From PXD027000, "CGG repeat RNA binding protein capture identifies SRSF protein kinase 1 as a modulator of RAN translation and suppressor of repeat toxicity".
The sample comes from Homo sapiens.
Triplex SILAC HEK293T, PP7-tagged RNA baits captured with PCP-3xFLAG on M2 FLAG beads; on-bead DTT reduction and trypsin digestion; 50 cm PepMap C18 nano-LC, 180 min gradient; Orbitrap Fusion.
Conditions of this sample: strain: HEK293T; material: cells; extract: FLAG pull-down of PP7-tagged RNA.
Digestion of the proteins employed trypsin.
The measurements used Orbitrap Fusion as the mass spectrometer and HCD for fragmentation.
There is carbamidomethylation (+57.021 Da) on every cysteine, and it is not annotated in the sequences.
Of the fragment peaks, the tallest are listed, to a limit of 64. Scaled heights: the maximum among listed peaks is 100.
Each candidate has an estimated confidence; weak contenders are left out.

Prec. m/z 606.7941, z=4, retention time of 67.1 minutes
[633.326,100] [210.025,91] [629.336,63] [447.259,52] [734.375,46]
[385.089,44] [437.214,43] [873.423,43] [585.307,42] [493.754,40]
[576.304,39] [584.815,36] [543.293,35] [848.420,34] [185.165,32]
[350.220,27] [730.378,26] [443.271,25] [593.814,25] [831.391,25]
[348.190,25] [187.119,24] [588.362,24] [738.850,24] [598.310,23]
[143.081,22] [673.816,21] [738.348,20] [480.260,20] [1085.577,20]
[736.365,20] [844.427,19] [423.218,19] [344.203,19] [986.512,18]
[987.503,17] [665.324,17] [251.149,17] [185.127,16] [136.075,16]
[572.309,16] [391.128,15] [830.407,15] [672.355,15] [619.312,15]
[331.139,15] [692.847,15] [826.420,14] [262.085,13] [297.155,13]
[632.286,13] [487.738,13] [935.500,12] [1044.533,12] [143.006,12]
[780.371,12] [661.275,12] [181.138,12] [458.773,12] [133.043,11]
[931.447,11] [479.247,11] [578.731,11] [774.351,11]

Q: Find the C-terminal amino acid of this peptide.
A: R (arginine).

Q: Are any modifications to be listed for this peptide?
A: Yes; a heavy SILAC label on R21.

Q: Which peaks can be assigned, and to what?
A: 185.127 -> y1; 348.190 -> y2; 447.259 -> y3; 576.304 -> y4; 633.326 -> y5; 734.375 -> y6; 848.420 -> y7; 350.220 -> b3; 736.365 -> b7; 873.423 -> b8; 437.214 -> b8(2+); 986.512 -> b9; 493.754 -> b9(2+); 1085.577 -> b10; 543.293 -> b10(2+); 593.814 -> b11(2+); 738.348 -> b13(2+); 830.407 -> y7-18; 831.391 -> y7-17; 931.447 -> y8-18; 584.815 -> b11-18(2+); 185.165 -> a2; 251.149 -> LH internal; 262.085 -> TC internal; 391.128 -> TCE internal; 133.043 -> Imm-C(cam); 136.075 -> Imm-Y; 738.850 -> b13(2+) 13C

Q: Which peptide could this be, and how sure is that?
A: VLHEAEGHIVTCETNTGEVYR[+10.0083]
Conf.: near certain, 99%